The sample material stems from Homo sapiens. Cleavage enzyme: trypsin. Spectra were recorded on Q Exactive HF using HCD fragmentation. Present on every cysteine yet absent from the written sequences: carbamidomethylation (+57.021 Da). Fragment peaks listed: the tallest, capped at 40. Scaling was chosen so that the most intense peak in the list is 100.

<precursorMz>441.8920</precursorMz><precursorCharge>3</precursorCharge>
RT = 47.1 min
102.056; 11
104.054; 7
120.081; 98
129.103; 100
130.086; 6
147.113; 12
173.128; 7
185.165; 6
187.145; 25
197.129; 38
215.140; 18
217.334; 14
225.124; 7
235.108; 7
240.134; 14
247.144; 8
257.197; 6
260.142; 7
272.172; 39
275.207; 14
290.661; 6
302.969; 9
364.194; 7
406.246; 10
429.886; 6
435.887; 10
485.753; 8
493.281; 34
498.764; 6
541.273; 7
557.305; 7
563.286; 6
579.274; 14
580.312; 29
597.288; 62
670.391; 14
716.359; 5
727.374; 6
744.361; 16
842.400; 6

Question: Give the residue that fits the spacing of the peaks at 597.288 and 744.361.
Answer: Here the gap is 147.073, a match for phenylalanine (F) with its residue mass of 147.068.

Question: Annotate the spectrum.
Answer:
  102.056 Imm-E
  104.054 Imm-M
  120.081 Imm-F
  129.103 y1-H2O
  130.086 y1-NH3
  147.113 y1
  197.129 a2
  225.124 b2
  235.108 internal-FS
  247.144 y4++
  257.197 y2-H2O
  260.142 internal-MK
  275.207 y2
  290.661 y5++
  364.194 y6++
  406.246 y3
  435.887 parent-H2O+++
  485.753 y8++
  493.281 y4
  541.273 y9-H2O++
  563.286 y5-NH3
  579.274 b5-H2O
  580.312 y5
  597.288 b5
  716.359 a6
  727.374 y6
  744.361 b6
  842.400 y7

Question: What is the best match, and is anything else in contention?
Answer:
1. [Gln->pyro-Glu]-QLEKDFSSMKK 99%

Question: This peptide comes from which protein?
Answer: Large ribosomal subunit protein uL3 (RPL3, P39023), residues 145 to 155.

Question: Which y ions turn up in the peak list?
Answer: y1, y2, y3, y4, y5, y6, y7 and y8.

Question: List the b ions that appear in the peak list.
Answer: b2, b5 and b6.

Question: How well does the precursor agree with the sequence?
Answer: From the calculated m/z, 441.8920, an error of +0.1 ppm follows.